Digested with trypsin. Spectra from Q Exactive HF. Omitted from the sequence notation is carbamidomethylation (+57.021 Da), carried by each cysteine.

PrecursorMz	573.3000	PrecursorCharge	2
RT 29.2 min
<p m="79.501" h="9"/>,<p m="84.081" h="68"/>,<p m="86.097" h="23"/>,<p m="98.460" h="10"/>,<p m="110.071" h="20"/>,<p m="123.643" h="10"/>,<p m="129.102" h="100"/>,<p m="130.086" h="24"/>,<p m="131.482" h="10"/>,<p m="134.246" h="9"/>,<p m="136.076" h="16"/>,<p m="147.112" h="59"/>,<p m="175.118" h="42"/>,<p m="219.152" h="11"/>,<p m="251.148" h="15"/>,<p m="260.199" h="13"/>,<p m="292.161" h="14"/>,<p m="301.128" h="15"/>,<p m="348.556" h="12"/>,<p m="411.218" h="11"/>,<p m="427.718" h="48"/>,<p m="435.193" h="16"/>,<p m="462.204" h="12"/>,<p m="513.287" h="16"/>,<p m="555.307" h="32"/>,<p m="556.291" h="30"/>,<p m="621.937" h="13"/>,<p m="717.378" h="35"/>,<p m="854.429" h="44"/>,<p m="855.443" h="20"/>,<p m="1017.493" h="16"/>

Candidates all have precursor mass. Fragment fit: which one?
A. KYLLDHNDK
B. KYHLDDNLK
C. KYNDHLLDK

The answer is B.

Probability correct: 99%
Peak annotations:
129.102 y1-18
84.081 imm K-17
147.112 y1
427.718 y7^2
854.429 y7
717.378 y6
130.086 y1-17
86.097 imm L/I
110.071 imm H
136.076 imm Y
435.193 b7-17^2
1017.493 y8
251.148 internal-HL
301.128 internal-YH
292.161 b2
260.199 y2
411.218 b3-18